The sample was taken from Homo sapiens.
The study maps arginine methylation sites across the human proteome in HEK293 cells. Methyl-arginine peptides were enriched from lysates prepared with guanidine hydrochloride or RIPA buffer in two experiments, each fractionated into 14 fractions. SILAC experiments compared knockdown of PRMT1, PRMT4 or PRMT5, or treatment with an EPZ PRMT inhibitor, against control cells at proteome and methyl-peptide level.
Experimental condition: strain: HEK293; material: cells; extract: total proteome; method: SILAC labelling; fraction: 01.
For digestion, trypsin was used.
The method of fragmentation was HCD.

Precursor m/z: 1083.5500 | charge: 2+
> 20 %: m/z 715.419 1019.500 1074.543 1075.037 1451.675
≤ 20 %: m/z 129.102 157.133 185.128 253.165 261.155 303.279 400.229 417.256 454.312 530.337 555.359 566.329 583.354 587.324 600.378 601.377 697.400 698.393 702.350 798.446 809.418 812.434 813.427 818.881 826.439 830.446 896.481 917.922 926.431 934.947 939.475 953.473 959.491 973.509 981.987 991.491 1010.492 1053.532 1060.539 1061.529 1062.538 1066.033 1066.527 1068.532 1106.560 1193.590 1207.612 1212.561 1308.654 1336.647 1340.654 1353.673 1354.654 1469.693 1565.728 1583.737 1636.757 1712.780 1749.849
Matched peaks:
129.102  y1-H2O
157.133  a2
185.128  b2
261.155  y3
400.229  y4-NH3
417.256  y4
454.312  b4
530.337  y5
555.359  a5
566.329  b5-NH3
583.354  b5
601.377  y6
697.400  b6
698.393  y7-NH3
715.419  y7
798.446  a7
809.418  b7-NH3
812.434  y8-H2O
818.881  b14^2
826.439  b7
830.446  y8
926.431  y16-NH3^2
934.947  y16^2
953.473  b16^2
959.491  y9
973.509  b8
981.987  b17^2
991.491  y17^2
1010.492  b18^2
1060.539  b9
1074.543  prec-H2O^2
1075.037  prec-NH3^2
1106.560  y10
1193.590  y11
1207.612  b10
1308.654  a11
1336.647  b11
1340.654  y12
1451.675  b12
1469.693  y13
1565.728  b13
1583.737  y14
1636.757  b14
1712.780  y15
1749.849  b15
Proposed sequence: AIIRENEFSFEDNAIRGGK (prob. 99%)
Molecular formula: C94H148N28O31 | Precursor mass error: -0.5 ppm | Share of listed intensity explained: 69% | Bond coverage: 17 of 18 | Source protein: Chromodomain-helicase-DNA-binding protein 4 (CHD4, Q14839) | Position in protein: 814-832 | Observed mass: 2165.085 Da